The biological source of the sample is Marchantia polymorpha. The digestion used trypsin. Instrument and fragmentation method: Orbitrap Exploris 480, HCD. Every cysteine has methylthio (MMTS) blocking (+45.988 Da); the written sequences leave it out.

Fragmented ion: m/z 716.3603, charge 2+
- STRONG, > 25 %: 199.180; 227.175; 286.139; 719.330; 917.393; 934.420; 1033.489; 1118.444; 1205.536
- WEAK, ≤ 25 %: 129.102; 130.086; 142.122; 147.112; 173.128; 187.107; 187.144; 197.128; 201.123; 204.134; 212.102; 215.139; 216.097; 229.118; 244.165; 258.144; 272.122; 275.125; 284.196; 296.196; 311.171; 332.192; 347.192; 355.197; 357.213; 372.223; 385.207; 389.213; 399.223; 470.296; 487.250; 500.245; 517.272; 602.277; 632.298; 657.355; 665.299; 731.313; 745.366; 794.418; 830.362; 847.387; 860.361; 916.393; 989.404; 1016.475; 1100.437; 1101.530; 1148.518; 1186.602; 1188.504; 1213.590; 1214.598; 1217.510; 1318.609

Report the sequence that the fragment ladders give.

With m/z 716.3603 and charge 2+, the precursor has a neutral mass of 1430.706 Da.

y ladder, read from the C-terminal end, beginning with water plus a proton (19.018):
y1 147.112: +128.094 = K
y2 204.134: +57.022 = G
y3 332.192: +128.058 = Q
y4 389.213: +57.021 = G
y5 517.272: +128.059 = Q
y6 632.298: +115.026 = D
y7 719.330: +87.032 = S
y8 847.387: +128.057 = Q
y9 934.420: +87.033 = S
y10 1033.489: +99.069 = V
y11 1148.518: +115.029 = D
y12 1205.536: +57.018 = G
y13 1318.609: +113.073 = L/I
End of the y ladder to MH+: 113.10 = L/I

In the b series, reading runs from the N-terminus and begins at a proton (1.007):
b2 227.175: +226.168 = a gap consistent with L/I + L/I
b3 284.196: +57.021 = G
b4 399.223: +115.027 = D

Matched peptide: LLGDVSQSDQGQGK. Calculated mass: 1430.700 Da. Caveat: nothing in these steps tells L from I.

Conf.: good, 90%
What each peak is: 129.102 y1-H2O; 130.086 y1-NH3; 147.112 y1; 187.107 y2-NH3; 199.180 a2; 204.134 y2; 216.097 internal-SQ; 227.175 b2; 272.122 internal-GDV; 284.196 b3; 286.139 internal-LGD; 332.192 y3; 385.207 internal-LGDV; 389.213 y4; 399.223 b4; 500.245 y5-NH3; 517.272 y5; 632.298 y6; 719.330 y7; 830.362 y8-NH3; 847.387 y8; 917.393 y9-NH3; 934.420 y9; 1033.489 y10; 1148.518 y11; 1188.504 y12-NH3; 1205.536 y12; 1318.609 y13